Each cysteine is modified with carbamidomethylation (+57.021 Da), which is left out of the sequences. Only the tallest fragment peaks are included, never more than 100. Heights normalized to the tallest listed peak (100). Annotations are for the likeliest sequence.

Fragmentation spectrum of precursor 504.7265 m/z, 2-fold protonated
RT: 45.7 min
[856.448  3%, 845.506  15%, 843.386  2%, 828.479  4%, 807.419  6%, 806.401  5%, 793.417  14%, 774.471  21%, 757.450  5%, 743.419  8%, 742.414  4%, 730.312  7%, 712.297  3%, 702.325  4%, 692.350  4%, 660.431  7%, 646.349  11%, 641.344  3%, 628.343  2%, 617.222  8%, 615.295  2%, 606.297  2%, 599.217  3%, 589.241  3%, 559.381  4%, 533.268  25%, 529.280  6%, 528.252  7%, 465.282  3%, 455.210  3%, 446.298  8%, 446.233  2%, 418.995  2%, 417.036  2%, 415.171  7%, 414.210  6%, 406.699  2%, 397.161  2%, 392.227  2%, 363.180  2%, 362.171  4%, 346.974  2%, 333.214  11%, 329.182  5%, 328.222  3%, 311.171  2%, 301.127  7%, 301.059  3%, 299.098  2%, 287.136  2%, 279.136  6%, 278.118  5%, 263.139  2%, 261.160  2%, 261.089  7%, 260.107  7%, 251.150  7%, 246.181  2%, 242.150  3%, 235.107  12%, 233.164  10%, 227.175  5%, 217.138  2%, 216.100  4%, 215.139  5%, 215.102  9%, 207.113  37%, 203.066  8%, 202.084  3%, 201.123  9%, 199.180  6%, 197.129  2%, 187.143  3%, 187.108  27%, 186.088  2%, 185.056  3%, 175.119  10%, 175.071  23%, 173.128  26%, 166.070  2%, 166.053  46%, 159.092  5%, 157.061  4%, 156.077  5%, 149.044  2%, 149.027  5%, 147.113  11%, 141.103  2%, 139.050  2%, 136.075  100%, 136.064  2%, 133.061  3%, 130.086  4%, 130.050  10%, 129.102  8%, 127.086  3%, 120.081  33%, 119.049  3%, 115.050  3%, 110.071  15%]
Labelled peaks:
110.071: immonium H
136.075: immonium Y
166.053: y1+
175.071: a2+
185.056: b2-H2O+
203.066: b2+
215.139: y2-CH4SO+
279.136: y2+
299.098: b3-H2O+
328.222: y3-CH4SO+
392.227: y3+
414.210: internal YHL
415.171: internal NYH
465.282: y4-CH4SO+
528.252: internal NYHL
529.280: y4+
599.217: b5-H2O+
617.222: b5+
628.343: y5-CH4SO+
692.350: y5+
712.297: b6-H2O+
730.312: b6+
806.401: y6+
843.386: b7+
Candidate: DSNYHLLM(ox)
Probability: 99%
Chemical formula: C43H65N11O15S | Calculated mass: 1007.4382 Da | Precursor mass error: +0.2 ppm | Matched intensity: 35% | Backbone bonds with an ion: 6 of 7 | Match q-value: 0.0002 | Source protein: Glutamate dehydrogenase 1, mitochondrial (GLUD1, P00367) | Location: 461-468 | Taxon: Homo sapiens | Cleavage: one end was not made by the enzyme

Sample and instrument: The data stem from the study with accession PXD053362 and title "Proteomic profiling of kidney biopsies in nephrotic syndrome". Sample from Homo sapiens. Cleaved with trypsin. Instrument: Orbitrap Exploris 480; fragmentation: HCD.